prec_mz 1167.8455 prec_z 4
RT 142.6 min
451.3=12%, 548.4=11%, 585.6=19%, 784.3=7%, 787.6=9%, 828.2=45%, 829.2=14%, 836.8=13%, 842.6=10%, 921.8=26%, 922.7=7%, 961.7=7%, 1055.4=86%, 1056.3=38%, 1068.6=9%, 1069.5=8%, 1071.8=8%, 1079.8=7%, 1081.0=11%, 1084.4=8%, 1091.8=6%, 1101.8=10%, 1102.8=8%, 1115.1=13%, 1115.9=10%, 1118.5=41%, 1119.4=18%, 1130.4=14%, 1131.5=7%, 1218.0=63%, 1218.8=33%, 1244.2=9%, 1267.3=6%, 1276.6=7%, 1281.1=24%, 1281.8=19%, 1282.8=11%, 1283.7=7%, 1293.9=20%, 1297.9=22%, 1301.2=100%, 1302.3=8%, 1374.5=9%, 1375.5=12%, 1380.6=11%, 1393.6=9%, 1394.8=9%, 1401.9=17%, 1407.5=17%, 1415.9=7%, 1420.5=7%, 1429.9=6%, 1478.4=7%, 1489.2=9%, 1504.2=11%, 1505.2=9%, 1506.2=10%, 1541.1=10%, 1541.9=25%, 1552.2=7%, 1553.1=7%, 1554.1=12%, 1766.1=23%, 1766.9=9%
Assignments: b18 2+ 1055.4; b21 2+ 1218.0; y29 3+ 1118.5; y20 2+ 1281.1; b7 1130.4; b13 2+ 836.8; y1 451.3; y2-H2O 548.4; y4 842.6; b24 2+ 1374.5; b28 2+ 1552.2; b34 3+ 1276.6; b7 isotope 1131.5; y9 1429.9
Candidate: [TMTpro]-LYYGLSEGEAAGRPAGPDPLDPTDLNGAHFDPEVYLDK[TMTpro]
Match probability: 90%
Could also be: nothing close
Molecular formula: C198[13C]14H317N47[15N]4O67
Cleavages seen: 10 of 37
Precursor neutral mass: 4667.353 Da
Residues whose order the peaks leave open: L1-E7, G8-E9, A10-R13, P14-D18, P19-D21, P22-D24, L25-A28, F30-V34, Y35-D37

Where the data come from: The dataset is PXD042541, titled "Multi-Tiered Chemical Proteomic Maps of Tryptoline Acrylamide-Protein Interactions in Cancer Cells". Derived from Homo sapiens. The sample: strain: Ramos; material: cells. The proteins were cleaved with trypsin. The spectra were recorded with CID fragmentation. Expect fragment mass errors of up to 0.5 m/z.